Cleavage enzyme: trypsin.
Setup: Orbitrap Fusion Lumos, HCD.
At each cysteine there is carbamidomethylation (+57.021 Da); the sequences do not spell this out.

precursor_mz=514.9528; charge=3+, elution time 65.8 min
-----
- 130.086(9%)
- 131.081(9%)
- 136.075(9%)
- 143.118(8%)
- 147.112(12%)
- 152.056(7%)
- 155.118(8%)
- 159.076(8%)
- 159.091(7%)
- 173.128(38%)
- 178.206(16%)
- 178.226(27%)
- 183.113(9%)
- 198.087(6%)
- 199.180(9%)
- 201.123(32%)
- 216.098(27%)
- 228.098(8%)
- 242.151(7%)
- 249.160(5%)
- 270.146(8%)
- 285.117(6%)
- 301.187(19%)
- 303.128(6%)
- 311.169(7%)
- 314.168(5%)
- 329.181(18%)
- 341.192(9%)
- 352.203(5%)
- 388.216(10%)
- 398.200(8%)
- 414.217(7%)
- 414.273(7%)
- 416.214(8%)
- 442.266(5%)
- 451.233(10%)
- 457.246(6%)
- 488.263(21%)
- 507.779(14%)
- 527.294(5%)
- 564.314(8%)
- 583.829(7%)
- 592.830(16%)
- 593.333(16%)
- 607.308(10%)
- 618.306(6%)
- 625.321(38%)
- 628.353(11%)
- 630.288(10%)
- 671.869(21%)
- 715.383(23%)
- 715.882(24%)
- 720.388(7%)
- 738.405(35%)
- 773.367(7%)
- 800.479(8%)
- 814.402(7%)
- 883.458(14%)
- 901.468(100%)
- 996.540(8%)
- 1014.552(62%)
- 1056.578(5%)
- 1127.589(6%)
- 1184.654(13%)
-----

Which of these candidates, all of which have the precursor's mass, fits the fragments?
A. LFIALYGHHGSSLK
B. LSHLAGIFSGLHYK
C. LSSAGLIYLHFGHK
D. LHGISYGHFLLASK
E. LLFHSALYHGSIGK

C: LSSAGLIYLHFGHK. b and y ions matched to peaks: 3 for A, 4 for B, 17 for C, 2 for D and 2 for E.

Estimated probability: 0.99
Ion assignments: 130.086 y1-17; 131.081 SA-28 internal; 136.075 imm. Y; 147.112 y1; 159.076 SA internal; 173.128 a2; 183.113 b2-18; 198.087 SAG-18 internal; 201.123 b2; 216.098 SAG internal; 242.151 AGL internal; 270.146 b3-18; 303.128 SSAG internal; 329.181 SAGL internal; 341.192 y3; 388.216 a5; 398.200 b5-18; 414.217 YLH internal; 416.214 b5; 451.233 y7^2; 488.263 y4; 507.779 y8^2; 527.294 IYLH internal; 564.314 y9^2; 592.830 y10^2; 593.333 y10^2 M+1; 625.321 y5; 628.353 y11^2; 671.869 y12^2; 715.383 y13^2; 715.882 y13^2 M+1; 738.405 y6; 901.468 y7; 1014.552 y8; 1184.654 y10